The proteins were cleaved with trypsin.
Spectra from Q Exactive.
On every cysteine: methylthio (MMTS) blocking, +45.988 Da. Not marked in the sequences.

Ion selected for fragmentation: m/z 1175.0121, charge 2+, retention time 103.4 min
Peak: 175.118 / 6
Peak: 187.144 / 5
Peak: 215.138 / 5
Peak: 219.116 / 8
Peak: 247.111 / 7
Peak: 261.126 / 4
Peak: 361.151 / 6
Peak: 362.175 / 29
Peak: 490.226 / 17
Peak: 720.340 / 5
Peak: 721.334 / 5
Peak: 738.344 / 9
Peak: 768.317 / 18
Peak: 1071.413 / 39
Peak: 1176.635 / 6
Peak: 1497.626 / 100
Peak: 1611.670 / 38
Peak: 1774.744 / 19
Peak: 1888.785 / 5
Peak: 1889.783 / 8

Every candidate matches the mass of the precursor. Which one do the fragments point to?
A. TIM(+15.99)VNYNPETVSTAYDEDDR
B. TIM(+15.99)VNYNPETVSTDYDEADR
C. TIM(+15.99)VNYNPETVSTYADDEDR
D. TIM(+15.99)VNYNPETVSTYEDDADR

Candidate B.

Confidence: 99%
What each peak is:
1497.626: y13+
1071.413: y9+
1611.670: y14+
362.175: b3+
1774.744: y15+
768.317: y6+
490.226: y4+
738.344: b6+
1889.783: y16+ isotope
219.116: int(M(+15.99)V-CO)
247.111: int(M(+15.99)V)
361.151: int(M(+15.99)VN)
175.118: y1+
1888.785: y16+
187.144: a2+
720.340: b6-H2O+
215.138: b2+
721.334: b6-NH3+
261.126: int(IM(+15.99))